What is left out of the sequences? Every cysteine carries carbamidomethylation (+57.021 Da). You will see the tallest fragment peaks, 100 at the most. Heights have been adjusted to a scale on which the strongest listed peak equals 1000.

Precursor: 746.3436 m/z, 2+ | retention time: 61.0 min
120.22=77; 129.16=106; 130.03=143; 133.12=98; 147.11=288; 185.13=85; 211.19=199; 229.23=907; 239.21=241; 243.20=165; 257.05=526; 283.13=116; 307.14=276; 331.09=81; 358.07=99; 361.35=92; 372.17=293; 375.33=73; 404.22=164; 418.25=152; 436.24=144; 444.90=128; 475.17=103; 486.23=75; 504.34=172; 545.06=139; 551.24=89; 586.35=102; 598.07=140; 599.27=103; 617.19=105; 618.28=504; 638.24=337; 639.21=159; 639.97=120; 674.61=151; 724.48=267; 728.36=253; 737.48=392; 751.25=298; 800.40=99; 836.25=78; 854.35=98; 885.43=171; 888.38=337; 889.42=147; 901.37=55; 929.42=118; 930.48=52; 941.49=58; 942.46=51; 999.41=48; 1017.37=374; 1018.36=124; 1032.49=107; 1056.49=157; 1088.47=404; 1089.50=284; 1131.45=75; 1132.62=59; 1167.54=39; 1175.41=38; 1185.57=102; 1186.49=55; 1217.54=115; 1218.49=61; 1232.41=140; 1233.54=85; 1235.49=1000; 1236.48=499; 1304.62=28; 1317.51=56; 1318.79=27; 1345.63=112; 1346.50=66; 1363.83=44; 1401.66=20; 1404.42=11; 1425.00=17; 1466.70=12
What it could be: {"[Acetyl]-TIFAEHISDECK": "fair, 80%"}
Observed mass: 1490.673 Da
Labelled peaks: 147.11: y1, 307.14: y2, 436.24: y3, 551.24: y4, 638.24: y5, 751.25: y6, 888.38: y7, 444.90: y7 2+, 1017.37: y8, 1088.47: y9, 1235.49: y10, 618.28: y10 2+, 257.05: b2, 404.22: b3, 475.17: b4, 854.35: b7, 941.49: b8, 1056.49: b9, 1185.57: b10, 1345.63: b11, 129.16: y1-H2O, 130.03: y1-NH3, 418.25: y3-H2O, 999.41: y8-H2O, 1217.54: y10-H2O, 239.21: b2-H2O, 586.35: b5-H2O, 1167.54: b10-H2O, 229.23: a2, 1317.51: a11, 737.48: precursor-H2O 2+, 120.22: immonium F, 639.21: y5 M+1, 889.42: y7 M+1, 1018.36: y8 M+1, 1089.50: y9 M+1, 1186.49: b10 M+1, 1236.48: y10 M+1, 1346.50: b11 M+1

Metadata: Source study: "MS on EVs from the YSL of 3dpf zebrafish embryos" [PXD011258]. Biological source: Danio rerio. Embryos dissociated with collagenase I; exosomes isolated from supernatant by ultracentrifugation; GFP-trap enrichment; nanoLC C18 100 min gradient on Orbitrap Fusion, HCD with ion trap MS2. Digested with trypsin. The mass spectrometer used was LTQ Orbitrap, with HCD as the fragmentation method. Low-resolution MS/MS; allow 0.5 m/z on fragment masses.